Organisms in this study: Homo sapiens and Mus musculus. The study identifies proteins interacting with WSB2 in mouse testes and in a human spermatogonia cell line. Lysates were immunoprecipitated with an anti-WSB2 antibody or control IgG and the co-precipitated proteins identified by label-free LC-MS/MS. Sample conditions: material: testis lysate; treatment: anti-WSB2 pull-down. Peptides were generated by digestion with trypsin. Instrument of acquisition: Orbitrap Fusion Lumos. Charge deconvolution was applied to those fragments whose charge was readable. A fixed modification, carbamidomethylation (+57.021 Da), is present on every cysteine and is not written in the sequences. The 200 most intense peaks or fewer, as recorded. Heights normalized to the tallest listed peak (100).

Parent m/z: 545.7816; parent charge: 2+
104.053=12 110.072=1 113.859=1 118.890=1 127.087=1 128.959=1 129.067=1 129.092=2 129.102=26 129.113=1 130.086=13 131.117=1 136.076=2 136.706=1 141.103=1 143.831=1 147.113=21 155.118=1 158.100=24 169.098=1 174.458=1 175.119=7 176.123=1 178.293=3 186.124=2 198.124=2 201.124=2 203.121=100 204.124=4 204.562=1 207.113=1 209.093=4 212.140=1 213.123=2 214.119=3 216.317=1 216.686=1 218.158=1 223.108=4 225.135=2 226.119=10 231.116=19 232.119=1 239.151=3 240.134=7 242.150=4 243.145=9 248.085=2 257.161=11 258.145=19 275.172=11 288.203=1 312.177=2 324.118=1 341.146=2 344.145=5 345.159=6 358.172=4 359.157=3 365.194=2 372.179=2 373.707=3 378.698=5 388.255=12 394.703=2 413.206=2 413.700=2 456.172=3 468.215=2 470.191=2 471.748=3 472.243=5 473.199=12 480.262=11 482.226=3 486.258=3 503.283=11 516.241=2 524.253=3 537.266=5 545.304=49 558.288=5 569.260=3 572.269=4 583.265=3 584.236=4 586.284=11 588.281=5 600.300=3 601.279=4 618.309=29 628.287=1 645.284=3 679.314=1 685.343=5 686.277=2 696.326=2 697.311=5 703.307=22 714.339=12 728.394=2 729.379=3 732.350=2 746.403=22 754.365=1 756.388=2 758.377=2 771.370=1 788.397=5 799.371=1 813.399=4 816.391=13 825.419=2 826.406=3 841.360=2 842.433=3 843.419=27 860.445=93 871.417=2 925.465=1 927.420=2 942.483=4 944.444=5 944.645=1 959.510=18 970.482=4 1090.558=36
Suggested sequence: KENAELMQK (75%) or another sequence or form (25%)
What each peak is: 104.053 = Imm-M; 129.102 = y1-H2O; 130.086 = y1-NH3; 147.113 = y1; 240.134 = b2-H2O; 257.161 = y2-H2O; 258.145 = b2; 275.172 = y2; 537.266 = parent-NH3++; 572.269 = b5; 685.343 = b6; 788.397 = a7; 799.371 = b7-NH3; 816.391 = b7; 927.420 = b8-NH3; 944.444 = b8; 1090.558 = parent